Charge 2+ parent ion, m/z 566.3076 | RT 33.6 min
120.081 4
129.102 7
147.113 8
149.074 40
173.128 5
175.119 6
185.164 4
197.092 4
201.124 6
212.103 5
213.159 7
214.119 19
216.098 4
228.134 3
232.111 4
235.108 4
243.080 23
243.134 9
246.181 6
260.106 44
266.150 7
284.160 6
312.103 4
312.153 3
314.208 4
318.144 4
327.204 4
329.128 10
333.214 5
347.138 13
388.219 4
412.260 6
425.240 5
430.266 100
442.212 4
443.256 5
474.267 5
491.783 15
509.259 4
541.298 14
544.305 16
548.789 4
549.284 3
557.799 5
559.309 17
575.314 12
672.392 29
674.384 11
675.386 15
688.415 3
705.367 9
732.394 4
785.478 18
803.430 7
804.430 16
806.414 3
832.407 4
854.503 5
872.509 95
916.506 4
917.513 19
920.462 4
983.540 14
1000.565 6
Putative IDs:
1. MQSLLEPSVK | 0.99
PTMs: none | Formula: C49H86N12O16S | Mass error: +0.1 ppm | Measured neutral mass: 1130.601 Da
Explained peaks:
- 430.266: y(4)
- 872.509: y(8)
- 260.106: b(2)
- 672.392: y(6)
- 243.080: b(2)-NH3
- 785.478: y(7)
- 559.309: y(5)
- 491.783: y(9)-H2O^2
- 541.298: y(5)-H2O
- 983.540: y(9)-NH3
- 347.138: b(3)
- 329.128: b(3)-H2O
- 243.134: internal LE
- 147.113: y(1)
- 266.150: internal PSV-H2O
- 129.102: y(1)-H2O
- 284.160: internal PSV
- 246.181: y(2)
- 1000.565: y(9)
- 201.124: internal SL
- 412.260: y(4)-H2O
- 173.128: internal SL-CO
- 854.503: y(8)-H2O
- 557.799: prec-NH3^2
- 333.214: y(3)
- 232.111: a(2)
- 442.212: b(4)-H2O
- 314.208: internal SLL
- 216.098: internal QS
Probably mixed in: VNLEVTGEIR (2+, m/z 565.31): y(1) 175.119, b(2) 214.119, b(3) 327.204, y(4) 474.267, y(5) 575.314, y(6) 674.384, y(7) 803.430, y(8) 916.506

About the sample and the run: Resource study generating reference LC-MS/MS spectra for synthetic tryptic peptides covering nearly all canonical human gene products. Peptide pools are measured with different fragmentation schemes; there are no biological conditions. The sample: run type: standard. Note that fragmentation was by HCD. Source: synthetic peptides.